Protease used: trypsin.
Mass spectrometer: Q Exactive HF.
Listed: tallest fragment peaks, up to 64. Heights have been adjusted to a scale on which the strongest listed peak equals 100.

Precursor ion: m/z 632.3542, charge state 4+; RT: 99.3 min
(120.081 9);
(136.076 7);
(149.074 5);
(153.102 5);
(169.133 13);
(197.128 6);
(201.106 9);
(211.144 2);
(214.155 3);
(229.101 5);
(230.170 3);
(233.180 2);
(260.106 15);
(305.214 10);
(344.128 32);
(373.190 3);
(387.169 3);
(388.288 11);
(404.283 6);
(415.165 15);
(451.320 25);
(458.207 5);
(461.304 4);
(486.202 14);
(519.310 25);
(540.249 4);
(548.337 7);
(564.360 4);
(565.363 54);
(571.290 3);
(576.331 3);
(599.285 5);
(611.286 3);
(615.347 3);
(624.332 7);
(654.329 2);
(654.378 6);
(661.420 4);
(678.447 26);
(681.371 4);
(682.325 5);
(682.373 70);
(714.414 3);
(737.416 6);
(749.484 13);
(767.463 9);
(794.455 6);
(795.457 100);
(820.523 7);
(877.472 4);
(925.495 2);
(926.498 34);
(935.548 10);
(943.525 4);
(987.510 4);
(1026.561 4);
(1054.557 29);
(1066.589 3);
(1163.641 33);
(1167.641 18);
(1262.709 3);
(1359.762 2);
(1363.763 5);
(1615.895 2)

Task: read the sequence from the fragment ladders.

The neutral mass calculated from the precursor m/z 632.3542 and charge 4+ is 2525.388 Da.

Starting from water plus a proton (19.018), the y series reads from the C-terminus:
y1 451.320: +432.302 = K(+304.21)
y2 565.363: +114.043 = N
y3 678.447: +113.084 = L/I
y4 749.484: +71.037 = A
y5 820.523: +71.039 = A
y6 935.548: +115.025 = D
y7 1066.589: +131.041 = M
y8 1163.641: +97.052 = P
y9 1262.709: +99.068 = V
y10 1359.762: +97.053 = P
From: last y ion; to: whole peptide (MH+); difference: 1166.63 = unidentified residues

b ladder from the N-terminus, baseline proton = 1.007:
b1 404.283: +403.276 = V with the terminal +304.21
b2 519.310: +115.027 = D
b3 682.373: +163.063 = Y
b4 795.457: +113.084 = L/I
b5 926.498: +131.041 = M
b6 1054.557: +128.059 = Q
b7 1167.641: +113.084 = L/I
b9 1363.763: +196.122 = a gap, perhaps P + V

The peptide assignment is (tmtpro)-VDYIMQLPVPMDAALNK(tmtpro), for which the calculated mass is 2525.388 Da. Note that the steps do not separate L from I.

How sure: firm, 99%
Fragment annotation: Y immonium 136.076, internal PV-CO 169.133, internal PV 197.128, internal PM-CO 201.106, internal LP 211.144, internal PM 229.101, internal MQ 260.106, cleaved tag 305.214, internal PMD 344.128, internal IMQ 373.190, b1 404.283, internal PMDA 415.165, y1 451.320, internal PMDAA 486.202, b2 519.310, internal PVPMD 540.249, y2-NH3 548.337, y2 565.363, internal PMDAAL 599.285, internal PVPMDA 611.286, a3 654.378, y3-NH3 661.420, y3 678.447, b3 682.373, y4 749.484, a4 767.463, b4 795.457, y5 820.523, b5 926.498, y6 935.548, a6 1026.561, b6 1054.557, y7 1066.589, y8 1163.641, b7 1167.641, y9 1262.709, y10 1359.762, b9 1363.763